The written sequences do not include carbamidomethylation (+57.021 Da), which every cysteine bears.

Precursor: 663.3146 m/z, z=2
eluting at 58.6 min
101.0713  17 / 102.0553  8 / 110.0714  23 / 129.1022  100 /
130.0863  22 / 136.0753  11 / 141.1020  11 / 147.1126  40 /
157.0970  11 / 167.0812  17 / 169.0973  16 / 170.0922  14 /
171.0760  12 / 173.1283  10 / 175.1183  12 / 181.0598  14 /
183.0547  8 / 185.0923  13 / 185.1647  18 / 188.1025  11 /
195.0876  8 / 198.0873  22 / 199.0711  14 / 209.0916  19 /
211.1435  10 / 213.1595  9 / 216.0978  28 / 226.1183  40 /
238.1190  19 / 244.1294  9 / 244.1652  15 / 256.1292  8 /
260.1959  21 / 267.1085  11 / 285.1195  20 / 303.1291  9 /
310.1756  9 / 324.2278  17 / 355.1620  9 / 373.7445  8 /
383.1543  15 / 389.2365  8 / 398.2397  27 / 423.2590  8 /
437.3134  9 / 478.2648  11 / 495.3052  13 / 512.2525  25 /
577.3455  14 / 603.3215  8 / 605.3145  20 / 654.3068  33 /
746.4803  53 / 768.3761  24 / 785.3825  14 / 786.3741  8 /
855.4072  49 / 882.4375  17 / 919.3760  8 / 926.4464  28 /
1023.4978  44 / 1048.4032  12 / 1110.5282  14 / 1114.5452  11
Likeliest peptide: QSSPASYTN[+0.9840]ELK - 0.98
Modifications: deamidation on N9
Calculated mass: 1324.6147 Da
Mass error: -0.0 ppm
Backbone bonds with an ion: 9 of 11
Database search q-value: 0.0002
Species: Mus musculus
Measured neutral mass: 1324.615 Da
Stretches of unproven order: Q1-S2, T8-N9
Ion assignments: 101.0713 = a1+; 102.0553 = imm(E); 129.1022 = y1-H2O+; 130.0863 = y1-NH3+; 136.0753 = imm(Y); 141.1020 = int PA-CO; 147.1126 = y1+; 157.0970 = int SP-CO; 167.0812 = int SP-H2O; 169.0973 = int PA; 185.0923 = int SP; 188.1025 = a2+; 198.0873 = b2-H2O+; 199.0711 = b2-NH3+; 216.0978 = b2+; 238.1190 = int SPA-H2O; 256.1292 = int SPA; 260.1959 = y2+; 285.1195 = b3-H2O+; 303.1291 = b3+; 383.1543 = b4-NH3+; 389.2365 = y3+; 512.2525 = y9++; 605.3145 = y5+; 654.3068 = precursor-H2O++; 768.3761 = y6+; 855.4072 = y7+; 919.3760 = b9-H2O+; 926.4464 = y8+; 1023.4978 = y9+; 1110.5282 = y10+

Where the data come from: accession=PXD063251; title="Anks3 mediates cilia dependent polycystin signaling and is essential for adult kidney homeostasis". Sample from Mus musculus. Recorded for this sample: strain: Pkd1 flox/flox; Pax8rtTA; TetOCre; material: primary kidney cell culture; extract: anti-Anks3 immunoprecipitate, 75 kDa gel band. Protease for the digest: trypsin. MS used: Q Exactive Plus.